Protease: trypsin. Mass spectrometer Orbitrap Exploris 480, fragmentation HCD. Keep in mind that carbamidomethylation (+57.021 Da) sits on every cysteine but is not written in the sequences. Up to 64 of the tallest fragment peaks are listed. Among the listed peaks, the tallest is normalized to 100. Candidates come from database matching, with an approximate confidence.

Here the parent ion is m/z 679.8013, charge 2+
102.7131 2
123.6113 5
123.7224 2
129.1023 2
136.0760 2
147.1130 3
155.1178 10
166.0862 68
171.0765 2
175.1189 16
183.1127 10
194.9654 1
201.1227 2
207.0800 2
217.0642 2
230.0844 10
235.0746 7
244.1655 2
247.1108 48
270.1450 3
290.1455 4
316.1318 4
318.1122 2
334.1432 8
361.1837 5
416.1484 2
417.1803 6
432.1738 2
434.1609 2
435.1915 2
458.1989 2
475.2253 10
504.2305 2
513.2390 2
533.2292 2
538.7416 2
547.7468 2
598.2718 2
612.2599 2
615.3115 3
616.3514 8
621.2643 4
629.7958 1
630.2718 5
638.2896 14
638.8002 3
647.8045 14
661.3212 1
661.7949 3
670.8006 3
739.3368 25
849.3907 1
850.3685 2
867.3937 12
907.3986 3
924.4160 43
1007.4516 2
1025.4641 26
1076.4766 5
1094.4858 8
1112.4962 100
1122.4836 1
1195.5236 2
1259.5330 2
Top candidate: VM(+15.99)STGQTYNADR (almost certain, 99%)
Modified residues: oxidation on M2 | Elemental formula: C54H87N17O22S | Explained intensity: 73% | Bond coverage: 11 of 11 | Precursor neutral mass: 1357.588 Da | Order taken from the database: none
Matched peaks: 175.1189: y(1) | 290.1455: y(2) | 361.1837: y(3) | 475.2253: y(4) | 638.2896: y(5) | 739.3368: y(6) | 867.3937: y(7) | 924.4160: y(8) | 1025.4641: y(9) | 513.2390: y(9) 2+ | 1112.4962: y(10) | 1259.5330: y(11) | 630.2718: y(11) 2+ | 247.1108: b(2) | 334.1432: b(3) | 435.1915: b(4) | 458.1989: y(4)-NH3 | 621.2643: y(5)-NH3 | 849.3907: y(7)-H2O | 850.3685: y(7)-NH3 | 907.3986: y(8)-NH3 | 1007.4516: y(9)-H2O | 504.2305: y(9)-H2O 2+ | 1094.4858: y(10)-H2O | 547.7468: y(10)-H2O 2+ | 598.2718: y(11)-CH4SO 2+ | 183.1127: b(2)-CH4SO | 270.1450: b(3)-CH4SO | 316.1318: b(3)-H2O | 417.1803: b(4)-H2O | 647.8045: p-CH4SO 2+ | 670.8006: p-H2O 2+ | 207.0800: internal M(+15.99)S-CO | 217.0642: internal M(+15.99)S-H2O | 235.0746: internal M(+15.99)S | 136.0760: imm(Y)